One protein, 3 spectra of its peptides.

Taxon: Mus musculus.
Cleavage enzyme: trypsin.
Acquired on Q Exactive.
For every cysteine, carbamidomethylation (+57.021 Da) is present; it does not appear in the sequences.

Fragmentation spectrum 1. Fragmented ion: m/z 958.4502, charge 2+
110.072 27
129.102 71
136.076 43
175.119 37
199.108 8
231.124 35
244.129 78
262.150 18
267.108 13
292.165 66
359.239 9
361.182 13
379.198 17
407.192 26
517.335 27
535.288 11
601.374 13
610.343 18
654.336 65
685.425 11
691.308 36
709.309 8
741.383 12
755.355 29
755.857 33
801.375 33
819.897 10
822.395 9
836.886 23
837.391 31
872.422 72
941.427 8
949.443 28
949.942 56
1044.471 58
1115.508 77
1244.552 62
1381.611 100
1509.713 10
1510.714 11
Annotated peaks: 110.072 = Imm-H, 136.076 = Imm-Y, 175.119 = y(1), 244.129 = b(3), 267.108 = HE internal, 292.165 = YK internal, 359.239 = y(3), 379.198 = a(4), 407.192 = b(4), 535.288 = b(5), 610.343 = y(6), 654.336 = b(6)-H2O, 691.308 = y(13)²⁺, 741.383 = y(7), 755.355 = y(14)²⁺, 755.857 = y(14)²⁺ isotope, 836.886 = y(15)²⁺, 837.391 = y(15)²⁺ isotope, 872.422 = b(8), 949.443 = p-H2O²⁺, 949.942 = p-NH3²⁺, 1044.471 = b(10), 1115.508 = y(11), 1244.552 = y(12), 1381.611 = y(13), 1509.713 = y(14), 1510.714 = y(14) isotope
Best candidate: SGVYKHEAGDMMGGHAIR
Probability correct: 99%
Also possible: none

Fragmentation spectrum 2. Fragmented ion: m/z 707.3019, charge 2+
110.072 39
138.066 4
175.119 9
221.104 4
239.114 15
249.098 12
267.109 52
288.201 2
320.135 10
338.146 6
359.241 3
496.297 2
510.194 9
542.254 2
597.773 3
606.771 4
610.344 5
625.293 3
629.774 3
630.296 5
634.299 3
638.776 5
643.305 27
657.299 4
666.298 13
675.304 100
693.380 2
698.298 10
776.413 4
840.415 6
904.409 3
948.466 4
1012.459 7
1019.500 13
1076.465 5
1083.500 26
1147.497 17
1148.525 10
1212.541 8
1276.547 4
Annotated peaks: 110.072 = Imm-H, 175.119 = y(1), 239.114 = a(2), 249.098 = b(2)-H2O, 267.109 = b(2), 288.201 = y(2), 320.135 = b(3)-H2O, 338.146 = b(3), 359.241 = y(3), 496.297 = y(4), 510.194 = b(5), 606.771 = y(12)-CH4SO²⁺, 610.344 = y(6), 629.774 = y(12)-H2O²⁺, 638.776 = y(12)²⁺, 675.304 = p-CH4SO²⁺, 693.380 = y(7)-CH4SO, 698.298 = p-H2O²⁺, 840.415 = y(8)-CH4SO, 904.409 = y(8), 1012.459 = y(10)-CH4SO, 1076.465 = y(10), 1083.500 = y(11)-CH4SO, 1147.497 = y(11), 1212.541 = y(12)-CH4SO, 1276.547 = y(12)
Best candidate: HEAGDM[Oxidation]M[Oxidation]GGHAIR
Probability correct: 99%
Also possible: none

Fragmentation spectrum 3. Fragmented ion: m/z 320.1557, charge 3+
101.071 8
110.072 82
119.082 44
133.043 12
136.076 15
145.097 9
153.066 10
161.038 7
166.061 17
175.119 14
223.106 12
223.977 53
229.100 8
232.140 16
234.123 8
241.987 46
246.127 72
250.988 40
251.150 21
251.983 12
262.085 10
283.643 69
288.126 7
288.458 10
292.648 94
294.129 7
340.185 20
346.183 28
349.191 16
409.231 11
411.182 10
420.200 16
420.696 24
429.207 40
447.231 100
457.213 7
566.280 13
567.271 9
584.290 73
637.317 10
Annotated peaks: 110.072 = Imm-H, 133.043 = Imm-C(cam), 175.119 = y(1), 232.140 = y(2), 251.150 = IH internal, 262.085 = b(2), 283.643 = y(5)-H2O²⁺, 292.648 = y(5)²⁺, 340.185 = y(6)-H2O²⁺, 346.183 = y(3), 349.191 = y(6)²⁺, 411.182 = CIH internal, 420.200 = y(7)-H2O²⁺, 420.696 = y(7)-NH3²⁺, 429.207 = y(7)²⁺, 447.231 = y(4), 566.280 = y(5)-H2O, 584.290 = y(5)
Best candidate: TCIHTNGR
Probability correct: 99%
Also possible: none

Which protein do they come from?
Cathepsin B (Ctsb, P10605).

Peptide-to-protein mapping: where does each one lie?
TCIHTNGR (121-128), SGVYKHEAGDMMGGHAIR (264-281), HEAGDMMGGHAIR (269-281).

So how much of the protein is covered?
8%, that is 26 of 339 residues.